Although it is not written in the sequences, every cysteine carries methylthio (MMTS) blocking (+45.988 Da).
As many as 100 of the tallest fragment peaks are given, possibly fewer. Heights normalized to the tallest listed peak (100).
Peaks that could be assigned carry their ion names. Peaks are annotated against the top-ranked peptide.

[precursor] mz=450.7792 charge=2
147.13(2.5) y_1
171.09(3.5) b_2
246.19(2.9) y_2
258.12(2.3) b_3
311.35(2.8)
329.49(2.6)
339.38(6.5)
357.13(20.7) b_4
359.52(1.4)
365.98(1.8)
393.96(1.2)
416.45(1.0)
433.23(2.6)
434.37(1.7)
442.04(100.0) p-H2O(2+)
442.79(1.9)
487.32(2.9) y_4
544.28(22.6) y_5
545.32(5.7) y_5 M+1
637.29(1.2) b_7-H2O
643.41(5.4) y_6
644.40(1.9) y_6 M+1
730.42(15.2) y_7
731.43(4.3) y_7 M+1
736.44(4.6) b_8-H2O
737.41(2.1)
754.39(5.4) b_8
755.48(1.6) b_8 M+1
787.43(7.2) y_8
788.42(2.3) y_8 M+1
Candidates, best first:
- LGSVGQLVK 0.99
Molecular formula: C40H73N11O12
Theoretical neutral mass: 899.5440 Da
Bond coverage: 7 of 8
Protein: Luciferin 4-monooxygenase (BEMITA_LOCUS5284, A0A9P0A814)
Residues: 341-349
Taxon: Bemisia tabaci
Precursor neutral mass: 899.544 Da

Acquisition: Sample: Bemisia tabaci. Conditions of this sample: material: whole adult insects; medium: cotton seedlings. The digesting enzyme was trypsin. Measurements were performed with LTQ Orbitrap Velos as the instrument. Fragment tolerance: 0.5 m/z.